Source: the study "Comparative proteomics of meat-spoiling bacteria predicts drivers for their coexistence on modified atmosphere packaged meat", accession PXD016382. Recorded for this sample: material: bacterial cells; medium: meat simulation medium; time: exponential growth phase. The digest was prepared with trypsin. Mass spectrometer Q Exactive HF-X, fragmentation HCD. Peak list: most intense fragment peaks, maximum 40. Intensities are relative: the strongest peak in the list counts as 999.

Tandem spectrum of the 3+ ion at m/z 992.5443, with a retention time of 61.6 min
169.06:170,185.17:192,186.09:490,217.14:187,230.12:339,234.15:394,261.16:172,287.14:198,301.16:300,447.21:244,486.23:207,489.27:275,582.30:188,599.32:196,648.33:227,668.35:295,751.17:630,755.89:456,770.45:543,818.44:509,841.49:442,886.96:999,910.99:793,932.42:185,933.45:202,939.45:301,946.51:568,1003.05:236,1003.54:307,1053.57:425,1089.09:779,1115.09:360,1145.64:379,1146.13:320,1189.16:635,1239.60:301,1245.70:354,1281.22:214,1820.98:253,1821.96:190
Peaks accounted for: 910.99 y17(2+) | 1089.09 y21(2+) | 1189.16 y23(2+) | 946.51 y18(2+) | 818.44 y8 | 186.09 b2 | 1053.57 y20(2+) | 234.15 y2 | 1145.64 y22(2+) | 1245.70 y24(2+) | 230.12 internal QT | 301.16 internal TQA | 668.35 b7-18 | 1820.98 y17 | 1003.05 y19(2+) | 648.33 y6 | 1281.22 y25(2+) | 486.23 b5 | 287.14 b3 | 599.32 b6 | 582.30 b6-17 | 169.06 b2-17
Putative IDs:
- GQTQALSIATLAPLGEHQIIDGLGLEDSK [99%]
Chemical formula: C129H215N35O45; Bond coverage: 14 of 28; Protein match: Polyribonucleotide nucleotidyltransferase (pnp, A0AAW9JXG9); Residues: 350-378; Protein's organism: Carnobacterium maltaromaticum; Precursor neutral mass: 2974.611 Da; Stretches of unproven order: G1-Q2, P13-D21, G22-L23, G24-D27, S28-K29